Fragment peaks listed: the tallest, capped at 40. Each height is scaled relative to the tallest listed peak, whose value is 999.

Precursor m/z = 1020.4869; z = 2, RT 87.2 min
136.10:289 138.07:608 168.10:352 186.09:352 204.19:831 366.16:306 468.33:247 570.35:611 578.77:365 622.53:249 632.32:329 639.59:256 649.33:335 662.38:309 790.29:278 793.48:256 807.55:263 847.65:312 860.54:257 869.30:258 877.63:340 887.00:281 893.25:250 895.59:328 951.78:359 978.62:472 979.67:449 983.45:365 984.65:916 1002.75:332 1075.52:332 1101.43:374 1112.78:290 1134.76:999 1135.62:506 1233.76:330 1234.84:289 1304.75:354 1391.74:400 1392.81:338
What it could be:
#1 YSQGNVSAVGVTYDGHTALT (prob. 90%)
PTMs: none; Chemical formula: C88H134N24O32; Bond coverage: 8 of 19; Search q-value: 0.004; Precursor neutral mass: 2038.959 Da; Residues the ladder does not order: Y1-S2, Q3-V6, G10-V11, Y13-T17, A18-T20
Annotated peaks: 877.63 y8, 978.62 y9, 1134.76 y11, 1233.76 y12, 1304.75 y13, 1391.74 y14, 895.59 y18++, 649.33 b6, 807.55 b8, 869.30 b17++, 632.32 b6-NH3, 790.29 b8-NH3, 1135.62 y11 13C, 1234.84 y12 13C, 1392.81 y14 13C

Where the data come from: The protease here was trypsin. Acquired on Orbitrap Fusion with HCD. Fragments were measured at unit resolution, so match them within 0.5 m/z.